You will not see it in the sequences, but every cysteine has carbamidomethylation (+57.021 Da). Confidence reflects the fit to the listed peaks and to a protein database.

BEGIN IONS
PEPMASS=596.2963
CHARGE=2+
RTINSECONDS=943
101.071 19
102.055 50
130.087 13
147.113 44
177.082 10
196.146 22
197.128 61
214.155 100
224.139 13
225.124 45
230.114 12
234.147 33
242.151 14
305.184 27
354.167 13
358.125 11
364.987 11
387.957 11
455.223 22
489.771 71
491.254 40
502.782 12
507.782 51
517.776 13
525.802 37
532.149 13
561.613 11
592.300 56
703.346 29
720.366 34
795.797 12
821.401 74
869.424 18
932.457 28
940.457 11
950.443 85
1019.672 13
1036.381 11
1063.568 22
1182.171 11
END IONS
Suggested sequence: QLETQTGEASK
Reliability: confident
Formula: C48H82N14O21
Monoisotopic mass: 1190.5779 Da
Precursor mass error: +0.1 ppm
Explained intensity: 62%
Protein's organism: Homo sapiens
Precursor neutral mass: 1190.578 Da
Residues the ladder does not order: Q1-L2, G7-E8
Fragment annotation: a2 at 214.155, y9 at 950.443, y8 at 821.401, y6 at 592.300, immonium E at 102.055, b2-NH3 at 225.124, y1 at 147.113, y5 at 491.254, y7 at 720.366, y2 at 234.147, y9-H2O at 932.457, y3 at 305.184, b4-NH3 at 455.223, a1 at 101.071, b2 at 242.151, b2-H2O at 224.139, b3-NH3 at 354.167, y1-NH3 at 130.087, int(TQ) at 230.114, b9-H2O at 940.457

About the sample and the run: Organism: Homo sapiens. The spectra were recorded with HCD fragmentation.